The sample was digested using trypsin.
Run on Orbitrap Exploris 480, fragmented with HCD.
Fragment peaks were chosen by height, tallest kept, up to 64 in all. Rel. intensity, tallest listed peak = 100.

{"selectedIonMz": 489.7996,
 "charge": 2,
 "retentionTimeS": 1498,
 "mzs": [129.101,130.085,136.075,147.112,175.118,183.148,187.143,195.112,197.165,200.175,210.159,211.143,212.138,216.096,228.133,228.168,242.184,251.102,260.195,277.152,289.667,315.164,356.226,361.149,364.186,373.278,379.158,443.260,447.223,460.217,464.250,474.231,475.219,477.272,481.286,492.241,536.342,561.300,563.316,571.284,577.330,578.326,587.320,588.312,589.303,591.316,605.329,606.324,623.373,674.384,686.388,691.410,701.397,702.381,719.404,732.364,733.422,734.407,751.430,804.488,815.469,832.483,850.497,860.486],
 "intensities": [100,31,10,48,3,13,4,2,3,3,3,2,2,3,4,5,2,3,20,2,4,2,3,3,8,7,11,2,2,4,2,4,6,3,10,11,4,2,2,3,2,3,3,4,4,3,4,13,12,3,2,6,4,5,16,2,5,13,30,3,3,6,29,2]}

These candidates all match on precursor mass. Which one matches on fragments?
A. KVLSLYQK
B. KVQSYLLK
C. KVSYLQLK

Candidate B: KVQSYLLK. Series b and y, matched ions: 5 for A, 13 for B and 7 for C.

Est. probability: 0.99
Ion assignments: 129.101 y1-H2O+, 147.112 y1+, 130.085 y1-NH3+, 751.430 y6+, 850.497 y7+, 260.195 y2+, 719.404 b6+, 606.324 b5+, 734.407 y6-NH3+, 623.373 y5+, 379.158 int(QSY), 492.241 int(QSYL), 481.286 parent-NH3++, 136.075 imm(Y), 364.186 int(SYL), 373.278 y3+, 691.410 a6+, 832.483 b7+, 702.381 b6-NH3+, 733.422 y6-H2O+, 228.168 b2+, 536.342 y4+, 588.312 b5-H2O+, 701.397 b6-H2O+, 228.133 int(VQ), 210.159 b2-H2O+, 578.326 a5+, 361.149 int(QSY-H2O), 477.272 int(SYLL), 200.175 a2+, 216.096 int(QS), 251.102 int(SY), 815.469 b7-NH3+, 804.488 a7+, 356.226 b3+, 242.184 y2-H2O+, 211.143 b2-NH3+, 277.152 int(YL), 315.164 int(VQS), 443.260 b4+